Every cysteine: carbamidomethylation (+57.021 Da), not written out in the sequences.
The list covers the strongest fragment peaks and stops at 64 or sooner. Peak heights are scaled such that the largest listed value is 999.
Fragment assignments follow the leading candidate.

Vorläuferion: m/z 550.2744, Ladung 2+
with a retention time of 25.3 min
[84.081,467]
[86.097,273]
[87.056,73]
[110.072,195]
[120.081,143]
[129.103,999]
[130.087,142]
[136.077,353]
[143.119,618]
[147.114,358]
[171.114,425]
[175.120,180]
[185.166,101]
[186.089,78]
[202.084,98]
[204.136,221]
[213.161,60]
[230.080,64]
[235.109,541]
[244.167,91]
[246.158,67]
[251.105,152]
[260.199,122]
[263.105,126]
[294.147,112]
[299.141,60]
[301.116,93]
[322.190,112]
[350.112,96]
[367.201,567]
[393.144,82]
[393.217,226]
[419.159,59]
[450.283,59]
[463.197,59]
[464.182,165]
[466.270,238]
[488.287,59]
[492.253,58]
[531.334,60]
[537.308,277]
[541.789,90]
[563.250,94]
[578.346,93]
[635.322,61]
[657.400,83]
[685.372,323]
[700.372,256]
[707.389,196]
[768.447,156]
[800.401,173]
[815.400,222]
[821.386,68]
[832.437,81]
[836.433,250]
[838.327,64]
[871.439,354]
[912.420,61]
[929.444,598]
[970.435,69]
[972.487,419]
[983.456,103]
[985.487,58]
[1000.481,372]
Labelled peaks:
- 147.114: y1
- 204.136: y2
- 367.201: y3
- 466.270: y4
- 537.308: y5
- 700.372: y6
- 815.400: y7
- 929.444: y8
- 1000.481: y9
- 171.114: b2
- 563.250: b5
- 129.103: y1-H2O
- 130.087: y1-NH3
- 912.420: y8-NH3
- 983.456: y9-NH3
- 143.119: a2
- 301.116: int AND
- 393.144: int NDY
- 464.182: int ANDY
- 84.081: imm(K-NH3)
- 87.056: imm(N)
- 136.077: imm(Y)
Top candidate: VANDYAVYGK (99%)
Molecular formula: C50H74N12O16
Calculated mass: 1098.5346 Da
Mass error: -0.3 ppm
Cleavages seen: 9 of 9
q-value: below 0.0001
Measured neutral mass: 1098.534 Da
Order taken from the database: none
Probably co-isolated: DFEEQFRK [z=2] - b2 263.105, y3 450.283, y4 578.346, y5 707.389, y6 836.433

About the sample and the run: The biological source of the sample is Prevotella intermedia ATCC 25611 = DSM 20706. Recorded for this sample: strain: ATCC 25611. The digesting enzyme was trypsin. Instrument used: Orbitrap Fusion Lumos.